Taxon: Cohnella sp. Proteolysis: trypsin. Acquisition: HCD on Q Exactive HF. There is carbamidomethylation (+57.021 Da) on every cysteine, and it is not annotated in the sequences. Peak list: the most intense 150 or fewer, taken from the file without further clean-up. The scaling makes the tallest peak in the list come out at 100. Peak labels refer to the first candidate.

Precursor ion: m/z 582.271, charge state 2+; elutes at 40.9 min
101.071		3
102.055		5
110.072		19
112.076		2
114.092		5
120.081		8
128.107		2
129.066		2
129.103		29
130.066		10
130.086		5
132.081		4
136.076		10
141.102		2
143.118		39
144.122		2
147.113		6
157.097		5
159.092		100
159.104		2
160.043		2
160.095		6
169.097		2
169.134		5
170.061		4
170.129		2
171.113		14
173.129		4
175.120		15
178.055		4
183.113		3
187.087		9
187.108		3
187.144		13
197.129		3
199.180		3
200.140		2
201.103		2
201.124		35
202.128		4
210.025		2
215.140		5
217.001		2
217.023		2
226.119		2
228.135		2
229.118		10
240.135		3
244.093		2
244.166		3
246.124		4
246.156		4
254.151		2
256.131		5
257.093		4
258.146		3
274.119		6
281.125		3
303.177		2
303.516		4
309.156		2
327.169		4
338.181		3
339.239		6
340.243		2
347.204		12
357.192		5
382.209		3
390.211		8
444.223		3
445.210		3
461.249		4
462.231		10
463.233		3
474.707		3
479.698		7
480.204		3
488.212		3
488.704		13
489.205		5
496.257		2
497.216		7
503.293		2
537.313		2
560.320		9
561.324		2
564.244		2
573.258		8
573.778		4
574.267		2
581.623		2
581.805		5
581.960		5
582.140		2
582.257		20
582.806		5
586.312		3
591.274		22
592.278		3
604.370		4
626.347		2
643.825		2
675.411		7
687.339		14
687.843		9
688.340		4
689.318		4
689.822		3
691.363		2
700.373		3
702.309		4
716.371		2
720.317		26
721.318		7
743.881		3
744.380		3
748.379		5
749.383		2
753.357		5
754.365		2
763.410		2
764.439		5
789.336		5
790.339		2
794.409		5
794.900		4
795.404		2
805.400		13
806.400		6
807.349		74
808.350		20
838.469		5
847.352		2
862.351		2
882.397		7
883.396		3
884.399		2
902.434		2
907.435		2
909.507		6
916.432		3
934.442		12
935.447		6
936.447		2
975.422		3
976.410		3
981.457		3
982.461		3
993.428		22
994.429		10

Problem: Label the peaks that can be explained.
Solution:
y1+ +R 175.12
y2+ +A 246.16
y3+ +T 347.20
y4+ +D 462.23
y5+ +E 591.27
y6+ +E 720.32
y7+ +S 807.35
y8+ +W 993.43
y8++ 497.22
b2+ +GL 171.11
b3+ +W 357.19
b4+ +S 444.22
b6+ +EE 702.31
y7-H2O+ 789.34
y8-H2O+ 975.42
y8-NH3+ 976.41
y8-H2O++ 488.21
y8-NH3++ 488.70
a2+ 143.12
internal-WS-CO 246.12
internal-WS 274.12
imm. E 102.06
imm. W 159.09
a2+ iso1 144.12
imm. W iso1 160.10
y4+ iso1 463.23
y8-NH3++ iso1 489.21
y5+ iso1 592.28
y6+ iso1 721.32
y7-H2O+ iso1 790.34
y7+ iso1 808.35
y8+ iso1 994.43

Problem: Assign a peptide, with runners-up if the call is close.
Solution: GLWSEEDTAR (prob. 99%)